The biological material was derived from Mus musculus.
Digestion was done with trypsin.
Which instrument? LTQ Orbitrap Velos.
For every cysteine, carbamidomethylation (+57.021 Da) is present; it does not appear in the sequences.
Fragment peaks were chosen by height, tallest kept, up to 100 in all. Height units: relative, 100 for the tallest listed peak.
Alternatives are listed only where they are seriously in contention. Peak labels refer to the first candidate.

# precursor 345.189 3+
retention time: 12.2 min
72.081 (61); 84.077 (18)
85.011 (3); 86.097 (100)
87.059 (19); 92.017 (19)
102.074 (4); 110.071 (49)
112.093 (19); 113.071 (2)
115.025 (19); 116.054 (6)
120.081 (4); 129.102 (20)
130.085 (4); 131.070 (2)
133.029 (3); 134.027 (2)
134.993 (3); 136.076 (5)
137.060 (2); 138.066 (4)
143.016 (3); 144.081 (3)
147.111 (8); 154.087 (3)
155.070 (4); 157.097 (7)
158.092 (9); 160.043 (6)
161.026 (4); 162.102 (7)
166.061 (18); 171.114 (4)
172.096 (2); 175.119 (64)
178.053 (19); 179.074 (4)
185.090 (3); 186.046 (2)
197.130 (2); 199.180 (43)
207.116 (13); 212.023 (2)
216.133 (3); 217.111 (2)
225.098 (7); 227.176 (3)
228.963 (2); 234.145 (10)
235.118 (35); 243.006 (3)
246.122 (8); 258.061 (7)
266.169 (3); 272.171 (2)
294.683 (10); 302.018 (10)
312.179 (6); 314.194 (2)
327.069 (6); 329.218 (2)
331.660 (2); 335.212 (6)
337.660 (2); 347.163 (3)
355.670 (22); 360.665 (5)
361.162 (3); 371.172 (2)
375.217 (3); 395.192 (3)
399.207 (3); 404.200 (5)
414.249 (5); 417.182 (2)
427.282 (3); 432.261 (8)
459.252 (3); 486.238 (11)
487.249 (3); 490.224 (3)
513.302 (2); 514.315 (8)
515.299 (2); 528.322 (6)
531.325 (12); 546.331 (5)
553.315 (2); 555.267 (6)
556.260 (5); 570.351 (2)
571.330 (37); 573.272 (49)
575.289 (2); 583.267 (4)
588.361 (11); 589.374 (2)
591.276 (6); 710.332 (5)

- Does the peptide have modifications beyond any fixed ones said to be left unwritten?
  No, none to report.

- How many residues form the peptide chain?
  A total of 9 residues.

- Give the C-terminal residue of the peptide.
  Arginine, R.

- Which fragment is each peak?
  y1+ +R (175.119), y2+ +H (312.179), y3+ +S (399.207), y4+ +S (486.238), y5+ +S (573.272), y6+ +H (710.332), y6++ (355.670), y7++ +P (404.200), b2+ +LI (227.176), y1-NH3+ (158.092), y5-H2O+ (555.267), y6-NH3++ (347.163), y7-H2O++ (395.192), a2+ (199.180), immonium L/I (86.097), immonium H (110.071)

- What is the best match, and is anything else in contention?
  LIPHSSSHR
Match probability: 0.99

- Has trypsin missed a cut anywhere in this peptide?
  None.

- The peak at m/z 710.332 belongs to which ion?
  Identity of m/z 710.332: y6+ - the last 6 residues (HSSSHR), charge 1+.

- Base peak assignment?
  m/z 86.097 corresponds to immonium L/I, i.e. the immonium ion of leucine or isoleucine.

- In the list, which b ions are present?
  b2.